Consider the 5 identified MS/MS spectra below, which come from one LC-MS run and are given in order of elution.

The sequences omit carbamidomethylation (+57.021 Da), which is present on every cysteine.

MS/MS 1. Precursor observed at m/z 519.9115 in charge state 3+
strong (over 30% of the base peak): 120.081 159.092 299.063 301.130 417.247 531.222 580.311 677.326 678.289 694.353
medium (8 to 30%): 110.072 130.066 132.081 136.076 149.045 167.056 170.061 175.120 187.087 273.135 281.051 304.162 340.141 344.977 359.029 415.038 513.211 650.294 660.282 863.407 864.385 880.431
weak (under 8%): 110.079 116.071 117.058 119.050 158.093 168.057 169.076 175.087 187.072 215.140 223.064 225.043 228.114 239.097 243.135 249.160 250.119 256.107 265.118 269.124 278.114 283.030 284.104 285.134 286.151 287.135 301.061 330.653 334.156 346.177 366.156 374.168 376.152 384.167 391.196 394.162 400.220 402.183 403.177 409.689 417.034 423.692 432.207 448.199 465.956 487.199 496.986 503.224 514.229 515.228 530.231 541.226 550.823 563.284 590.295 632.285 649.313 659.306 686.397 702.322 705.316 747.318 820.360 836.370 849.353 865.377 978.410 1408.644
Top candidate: HYTQ[Deamidated]FWNYLER
ID confidence: 99%
Other possibilities: none close
Modified residues: deamidation on Q4
Formula: C74H96N18O20
Error: +5.0 ppm
Intensity explained: 63%
Backbone bonds with an ion: 8 of 10
Protein: Tumor necrosis factor receptor superfamily member 6B (TNFRSF6B, O95407)
Residues: 77-87
Observed mass: 1556.713 Da
Peak identities: 159.092 is W immonium, 694.353 is y5, 580.311 is y4, 678.289 is b5, 301.130 is b2, 417.247 is y3, 120.081 is F immonium, 677.326 is y5-NH3, 531.222 is b4, 175.120 is y1, 136.076 is Y immonium, 304.162 is y2, 110.072 is H immonium, 650.294 is a5, 273.135 is a2, 863.407 is y6-NH3, 660.282 is b5-H2O, 880.431 is y6, 513.211 is b4-H2O, 978.410 is b7, 287.135 is y2-NH3, 250.119 is int NY-CO, 278.114 is int NY, 400.220 is y3-NH3, 384.167 is b3-H2O, 503.224 is a4, 391.196 is int NYL, 158.093 is y1-NH3, 432.207 is y6-NH3++, 243.135 is int LE, 286.151 is y2-H2O, 376.152 is int YTQ[Deamidated]-H2O, 394.162 is int YTQ[Deamidated], 215.140 is int LE-CO, 563.284 is y4-NH3, 448.199 is int FWN, 702.322 is y10-NH3++, 265.118 is int YT, 334.156 is int FW

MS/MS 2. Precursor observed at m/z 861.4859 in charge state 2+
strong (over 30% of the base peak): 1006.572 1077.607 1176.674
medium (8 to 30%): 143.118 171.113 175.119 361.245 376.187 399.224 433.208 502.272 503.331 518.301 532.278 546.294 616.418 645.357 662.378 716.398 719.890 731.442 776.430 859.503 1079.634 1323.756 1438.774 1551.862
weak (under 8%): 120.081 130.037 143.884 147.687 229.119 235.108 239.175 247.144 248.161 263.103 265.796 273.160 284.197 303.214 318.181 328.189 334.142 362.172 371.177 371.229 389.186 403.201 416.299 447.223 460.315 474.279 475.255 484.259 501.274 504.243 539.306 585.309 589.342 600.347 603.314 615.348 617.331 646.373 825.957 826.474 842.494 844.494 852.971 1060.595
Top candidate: AVIDFVAFQDISIKR
ID confidence: 99%
Other possibilities: none close
Modified residues: none
Formula: C80H128N20O22
Error: +3.5 ppm
Intensity explained: 82%
Backbone bonds with an ion: 14 of 14
Protein: Tumor necrosis factor receptor superfamily member 6B (TNFRSF6B, O95407)
Residues: 214-228
Observed mass: 1720.957 Da
Peak identities: 1077.607 is y9, 1006.572 is y8, 1176.674 is y10, 171.113 is b2, 433.208 is int DFVA, 859.503 is y7, 546.294 is b5, 1438.774 is y12, 143.118 is a2, 399.224 is b4, 731.442 is y6, 616.418 is y5, 175.119 is y1, 1323.756 is y11, 662.378 is y11++, 776.430 is y13++, 503.331 is y4, 719.890 is y12++, 645.357 is b6, 518.301 is a5, 1551.862 is y13, 716.398 is b7, 376.187 is int IDF, 120.081 is F immonium, 263.103 is int DF, 362.172 is int DFV, 504.243 is int FQDI, 229.119 is int ID, 284.197 is b3, 539.306 is y9++, 852.971 is parent-NH3++, 475.255 is int VIDF, 303.214 is y2, 318.181 is int FVA, 247.144 is int FV, 825.957 is y14++, 235.108 is int DF-CO, 416.299 is y3, 328.189 is int VID, 371.229 is a4

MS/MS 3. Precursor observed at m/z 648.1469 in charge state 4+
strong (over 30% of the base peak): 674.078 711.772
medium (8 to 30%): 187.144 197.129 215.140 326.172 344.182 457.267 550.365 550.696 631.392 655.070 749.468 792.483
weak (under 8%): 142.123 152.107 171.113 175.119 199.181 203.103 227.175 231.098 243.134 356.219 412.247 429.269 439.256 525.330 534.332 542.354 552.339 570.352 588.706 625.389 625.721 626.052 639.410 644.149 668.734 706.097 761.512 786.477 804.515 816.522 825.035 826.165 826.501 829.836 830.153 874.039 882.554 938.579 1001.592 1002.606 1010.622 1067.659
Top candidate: LTELLGAQDGALLVRLLQALRVAR
ID confidence: 90%
Other possibilities: none close
Modified residues: none
Formula: C115H205N35O32
Error: +3.7 ppm
Intensity explained: 90%
Backbone bonds with an ion: 10 of 23
Protein: Tumor necrosis factor receptor superfamily member 6B (TNFRSF6B, O95407)
Residues: 261-284
Observed mass: 2588.558 Da
Peak identities: 674.078 is y19+++, 711.772 is y20+++, 792.483 is y22+++, 344.182 is b3, 326.172 is b3-H2O, 550.696 is y15+++ isotope, 749.468 is y21+++, 631.392 is y17+++, 550.365 is y15+++, 655.070 is y18+++, 197.129 is b2-H2O, 215.140 is b2, 457.267 is b4, 187.144 is a2, 826.501 is y23+++ isotope, 825.035 is y15++, 439.256 is b4-H2O, 231.098 is int TE, 882.554 is y16++, 243.134 is int EL, 429.269 is a4, 588.706 is y16+++, 826.165 is y23+++, 816.522 is y15-NH3++, 874.039 is y16-NH3++, 1010.622 is y19++, 227.175 is int LL, 570.352 is b5, 542.354 is a5, 552.339 is b5-H2O, 171.113 is int LG, 199.181 is int LL-CO, 175.119 is y1, 203.103 is int TE-CO, 639.410 is y11-NH3++, 356.219 is int ELL

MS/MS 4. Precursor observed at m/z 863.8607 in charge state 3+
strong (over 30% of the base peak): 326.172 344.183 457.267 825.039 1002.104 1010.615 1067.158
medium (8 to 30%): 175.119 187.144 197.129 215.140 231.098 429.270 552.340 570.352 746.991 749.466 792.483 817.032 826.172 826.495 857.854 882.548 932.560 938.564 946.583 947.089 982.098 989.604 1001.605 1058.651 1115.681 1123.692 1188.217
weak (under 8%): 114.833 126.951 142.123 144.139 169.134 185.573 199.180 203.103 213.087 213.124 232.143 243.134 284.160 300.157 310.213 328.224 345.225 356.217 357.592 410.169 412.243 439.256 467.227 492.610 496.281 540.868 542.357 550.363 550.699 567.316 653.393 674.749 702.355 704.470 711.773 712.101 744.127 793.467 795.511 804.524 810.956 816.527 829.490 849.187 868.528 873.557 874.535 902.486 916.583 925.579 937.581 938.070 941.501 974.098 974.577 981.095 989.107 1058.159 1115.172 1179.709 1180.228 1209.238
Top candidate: LTELLGAQDGALLVRLLQALRVAR
ID confidence: 90%
Other possibilities: none close
Modified residues: none
Formula: C115H205N35O32
Error: +4.4 ppm
Intensity explained: 77%
Backbone bonds with an ion: 11 of 23
Protein: Tumor necrosis factor receptor superfamily member 6B (TNFRSF6B, O95407)
Residues: 261-284
Observed mass: 2588.560 Da
Peak identities: 1010.615 is y19++, 825.039 is y15++, 1002.104 is y19-NH3++, 344.183 is b3, 1067.158 is y20++, 326.172 is b3-H2O, 457.267 is b4, 197.129 is b2-H2O, 947.089 is y17++ isotope, 946.583 is y17++, 1058.651 is y20-NH3++, 1001.605 is y19-H2O++, 982.098 is y18++, 215.140 is b2, 857.854 is parent-H2O+++, 792.483 is y22+++, 429.270 is a4, 938.564 is y17-NH3++ isotope, 882.548 is y16++, 1123.692 is y21++, 1188.217 is y22++, 749.466 is y21+++, 570.352 is b5, 231.098 is int TE, 817.032 is y15-NH3++ isotope, 175.119 is y1, 187.144 is a2, 552.340 is b5-H2O, 1115.681 is y21-NH3++ isotope, 816.527 is y15-NH3++, 439.256 is b4-H2O, 941.501 is b9, 243.134 is int EL, 542.357 is a5, 938.070 is y17-NH3++, 1115.172 is y21-NH3++, 1179.709 is y22-NH3++, 1058.159 is y20-H2O++, 213.087 is int TE-H2O, 937.581 is y17-H2O++, 873.557 is y16-H2O++, 704.470 is y12++, 356.217 is int ELL, 345.225 is y3, 203.103 is int TE-CO

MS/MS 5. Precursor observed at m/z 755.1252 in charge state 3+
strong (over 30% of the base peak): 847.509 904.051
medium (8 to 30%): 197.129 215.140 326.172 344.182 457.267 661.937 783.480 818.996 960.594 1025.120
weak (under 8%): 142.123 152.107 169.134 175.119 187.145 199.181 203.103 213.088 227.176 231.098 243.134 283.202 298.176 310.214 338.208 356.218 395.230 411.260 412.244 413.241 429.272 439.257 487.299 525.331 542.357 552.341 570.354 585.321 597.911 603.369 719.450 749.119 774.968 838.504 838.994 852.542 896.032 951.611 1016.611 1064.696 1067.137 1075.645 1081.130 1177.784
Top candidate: LTELLGAQDGALLVRLLQALR
ID confidence: 99%
Other possibilities: none close
Modified residues: none
Formula: C101H179N29O29
Error: +5.0 ppm
Intensity explained: 95%
Backbone bonds with an ion: 12 of 20
Protein: Tumor necrosis factor receptor superfamily member 6B (TNFRSF6B, O95407)
Residues: 261-281
Observed mass: 2262.354 Da
Peak identities: 847.509 is y16++, 904.051 is y17++, 661.937 is y12++, 344.182 is b3, 326.172 is b3-H2O, 960.594 is y18++, 818.996 is y15++, 457.267 is b4, 783.480 is y14++, 197.129 is b2-H2O, 1025.120 is y19++, 215.140 is b2, 719.450 is y13++, 439.257 is b4-H2O, 187.145 is a2, 231.098 is int TE, 175.119 is y1, 429.272 is a4, 243.134 is int EL, 1075.645 is y20++, 552.341 is b5-H2O, 542.357 is a5, 227.176 is int LL, 838.994 is y16-NH3++, 570.354 is b5, 199.181 is int LL-CO, 1016.611 is y19-NH3++, 951.611 is y8-NH3, 1064.696 is y9-NH3, 213.088 is int TE-H2O, 852.542 is y7-NH3, 774.968 is y14-NH3++, 413.241 is int ELLG, 749.119 is parent-H2O+++, 356.218 is int ELL, 487.299 is y4, 338.208 is int ELL-H2O, 1177.784 is y10-NH3, 838.504 is y16-H2O++, 203.103 is int TE-CO, 597.911 is y10++

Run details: Organism(s): Homo sapiens. The protein sample was treated with trypsin for digestion. The technique used to fragment the peptides was HCD.